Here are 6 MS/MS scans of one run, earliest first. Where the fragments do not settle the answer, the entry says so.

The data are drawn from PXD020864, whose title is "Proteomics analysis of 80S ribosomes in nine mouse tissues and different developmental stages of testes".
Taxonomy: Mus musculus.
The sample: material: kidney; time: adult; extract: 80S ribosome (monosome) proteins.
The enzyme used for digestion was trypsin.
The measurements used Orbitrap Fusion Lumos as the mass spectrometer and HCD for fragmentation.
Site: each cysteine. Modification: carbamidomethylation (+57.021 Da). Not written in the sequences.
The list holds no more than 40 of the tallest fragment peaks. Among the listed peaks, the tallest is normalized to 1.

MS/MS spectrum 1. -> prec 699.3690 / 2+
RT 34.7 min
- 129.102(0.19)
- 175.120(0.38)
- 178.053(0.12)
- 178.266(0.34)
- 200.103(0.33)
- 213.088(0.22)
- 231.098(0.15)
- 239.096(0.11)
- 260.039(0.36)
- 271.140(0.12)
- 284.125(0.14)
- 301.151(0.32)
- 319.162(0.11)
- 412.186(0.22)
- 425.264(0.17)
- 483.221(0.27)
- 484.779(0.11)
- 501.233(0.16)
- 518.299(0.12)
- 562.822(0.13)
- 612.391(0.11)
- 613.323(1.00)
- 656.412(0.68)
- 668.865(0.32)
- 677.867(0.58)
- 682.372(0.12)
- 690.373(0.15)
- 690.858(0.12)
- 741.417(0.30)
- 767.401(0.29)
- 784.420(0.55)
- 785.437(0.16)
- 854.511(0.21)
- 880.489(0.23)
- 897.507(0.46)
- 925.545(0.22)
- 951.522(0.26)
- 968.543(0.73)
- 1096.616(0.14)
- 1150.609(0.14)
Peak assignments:
175.120  y1
200.103  int AQ
213.088  b2-H2O
231.098  b2
271.140  int AQA
284.125  b3-H2O
301.151  int TAQ
412.186  b4-H2O
425.264  y3
483.221  b5-H2O
484.779  y8++
501.233  b5
613.323  y5
690.373  precursor-H2O++
690.858  precursor-NH3++
767.401  b7-H2O
784.420  y6
880.489  y7-NH3
897.507  y7
951.522  y8-NH3
968.543  y8
1096.616  y9
1150.609  y10-NH3
First choice: ETAQAIK[Carbamyl]GMHIR
Est. probability: 0.90
Elemental formula: C58H100N20O18S
Precursor error: -0.8 ppm
Residues whose order the peaks leave open: E1-T2, G8-M9, H10-I11

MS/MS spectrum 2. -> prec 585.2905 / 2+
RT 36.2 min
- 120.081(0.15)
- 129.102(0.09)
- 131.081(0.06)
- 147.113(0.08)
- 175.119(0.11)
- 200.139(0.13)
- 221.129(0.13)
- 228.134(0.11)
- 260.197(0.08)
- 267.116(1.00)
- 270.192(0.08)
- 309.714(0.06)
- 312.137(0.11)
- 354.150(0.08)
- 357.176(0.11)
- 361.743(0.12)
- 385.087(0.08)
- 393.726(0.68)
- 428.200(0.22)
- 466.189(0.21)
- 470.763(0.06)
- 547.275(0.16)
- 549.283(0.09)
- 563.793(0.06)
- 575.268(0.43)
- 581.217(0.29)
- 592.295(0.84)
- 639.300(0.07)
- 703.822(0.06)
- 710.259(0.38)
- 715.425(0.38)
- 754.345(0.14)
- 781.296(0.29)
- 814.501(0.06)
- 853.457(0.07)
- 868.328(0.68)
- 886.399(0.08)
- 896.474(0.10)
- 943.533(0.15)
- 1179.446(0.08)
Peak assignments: nothing assigned
First choice: unassigned

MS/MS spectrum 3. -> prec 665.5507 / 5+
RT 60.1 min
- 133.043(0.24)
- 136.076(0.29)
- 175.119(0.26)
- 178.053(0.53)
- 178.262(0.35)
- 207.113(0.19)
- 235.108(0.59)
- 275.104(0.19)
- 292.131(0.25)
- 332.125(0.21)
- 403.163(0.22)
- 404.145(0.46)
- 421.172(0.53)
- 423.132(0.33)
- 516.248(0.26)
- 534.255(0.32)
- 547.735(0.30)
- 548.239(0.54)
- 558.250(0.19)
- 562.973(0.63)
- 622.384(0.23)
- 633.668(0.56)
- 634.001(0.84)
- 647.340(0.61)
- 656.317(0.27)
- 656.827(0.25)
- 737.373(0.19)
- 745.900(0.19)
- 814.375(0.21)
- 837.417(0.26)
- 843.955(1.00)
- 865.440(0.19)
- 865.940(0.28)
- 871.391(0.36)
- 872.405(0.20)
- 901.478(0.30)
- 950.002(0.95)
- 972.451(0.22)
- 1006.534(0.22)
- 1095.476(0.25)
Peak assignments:
175.119  y1
562.973  y14+++
633.668  y16+++
634.001  y16+++ M+1
737.373  y12-NH3++
745.900  y12++
843.955  y14++
901.478  y15++
950.002  y16++
1006.534  y17++
First choice: TSLSSPPWQEVVLPDPVEETRHHAEVVKR at M+1
Est. probability: 0.60

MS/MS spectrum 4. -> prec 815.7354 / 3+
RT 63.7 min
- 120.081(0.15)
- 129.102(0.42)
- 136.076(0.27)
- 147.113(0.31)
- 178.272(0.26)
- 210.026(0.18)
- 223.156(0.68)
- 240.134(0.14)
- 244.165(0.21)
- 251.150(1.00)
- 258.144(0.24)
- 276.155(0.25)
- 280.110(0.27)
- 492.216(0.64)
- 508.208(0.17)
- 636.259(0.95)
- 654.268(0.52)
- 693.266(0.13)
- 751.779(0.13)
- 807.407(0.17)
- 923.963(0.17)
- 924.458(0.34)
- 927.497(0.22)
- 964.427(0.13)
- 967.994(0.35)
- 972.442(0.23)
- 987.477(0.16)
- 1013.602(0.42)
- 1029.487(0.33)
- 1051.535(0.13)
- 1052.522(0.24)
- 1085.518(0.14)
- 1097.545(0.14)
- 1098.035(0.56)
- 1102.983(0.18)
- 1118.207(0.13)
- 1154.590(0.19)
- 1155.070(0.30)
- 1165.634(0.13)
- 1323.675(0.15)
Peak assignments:
120.081  imm F
129.102  y1-H2O
147.113  y1
223.156  a2
251.150  b2
258.144  y2-H2O
276.155  y2
924.458  y16++
967.994  y17++
972.442  b17++
1085.518  b19++
1098.035  y19++
First choice: HLMESPAN[Deamidated]EMTPTRFAEIIEK
Est. probability: 0.50
Next best: HLMESPANEMTPTRFAEIIEK at M+1 [0.10]
A deamidated peptide is hard to tell from a heavier isotope of the unmodified one.

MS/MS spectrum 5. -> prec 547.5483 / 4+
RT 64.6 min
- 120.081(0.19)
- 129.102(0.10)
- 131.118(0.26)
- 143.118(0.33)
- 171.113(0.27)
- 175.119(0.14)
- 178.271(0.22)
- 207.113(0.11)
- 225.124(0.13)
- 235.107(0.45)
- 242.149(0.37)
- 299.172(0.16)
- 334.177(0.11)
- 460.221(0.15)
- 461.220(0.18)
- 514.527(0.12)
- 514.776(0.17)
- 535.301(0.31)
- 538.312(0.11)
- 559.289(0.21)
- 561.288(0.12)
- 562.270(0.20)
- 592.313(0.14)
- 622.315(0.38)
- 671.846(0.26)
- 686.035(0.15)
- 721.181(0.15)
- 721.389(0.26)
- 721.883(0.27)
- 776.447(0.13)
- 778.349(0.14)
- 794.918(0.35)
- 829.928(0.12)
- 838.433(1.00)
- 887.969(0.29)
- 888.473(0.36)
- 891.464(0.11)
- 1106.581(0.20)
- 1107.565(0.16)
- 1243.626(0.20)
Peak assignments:
120.081  imm F
143.118  int GL-CO
171.113  int GL
175.119  y1
207.113  int SF-CO
225.124  b2-NH3
235.107  int SF
242.149  b2
299.172  b3
334.177  int VSF
535.301  y4
559.289  y14+++
592.313  y15+++
622.315  y10++
671.846  y11++
721.389  y12++
776.447  y6
794.918  y13++
829.928  y14-NH3++
838.433  y14++
887.969  y15++
888.473  y15++ M+1
891.464  y7
1106.581  y9
1243.626  y10
First choice: LQGLVSFVVHSQDQIMTKR at M+1
Est. probability: 0.99
Elemental formula: C96H160N28O28S
Residues whose order the peaks leave open: L1-Q2, S11-Q12, Q14-I15, M16-K18

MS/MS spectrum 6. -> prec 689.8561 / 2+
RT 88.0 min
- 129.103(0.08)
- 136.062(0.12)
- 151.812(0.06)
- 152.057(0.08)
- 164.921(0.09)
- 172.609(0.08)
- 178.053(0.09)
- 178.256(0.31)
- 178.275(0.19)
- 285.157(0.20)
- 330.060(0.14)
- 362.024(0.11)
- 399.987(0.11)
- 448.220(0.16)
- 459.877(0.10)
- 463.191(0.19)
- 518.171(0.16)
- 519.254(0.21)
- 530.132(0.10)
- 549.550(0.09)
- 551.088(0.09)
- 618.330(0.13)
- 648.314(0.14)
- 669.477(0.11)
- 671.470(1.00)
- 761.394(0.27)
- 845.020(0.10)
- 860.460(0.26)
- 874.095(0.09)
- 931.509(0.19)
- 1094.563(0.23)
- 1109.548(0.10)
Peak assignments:
129.103  a1
285.157  b2
448.220  b3
519.254  b4
618.330  b5
648.314  y5
761.394  y6
860.460  y7
931.509  y8
1094.563  y9
First choice: [Carbamyl]-LQYAVISEAWR
Est. probability: 0.90
Elemental formula: C63H95N17O18
Precursor error: -4.7 ppm
Residues whose order the peaks leave open: L1-Q2, S7-R11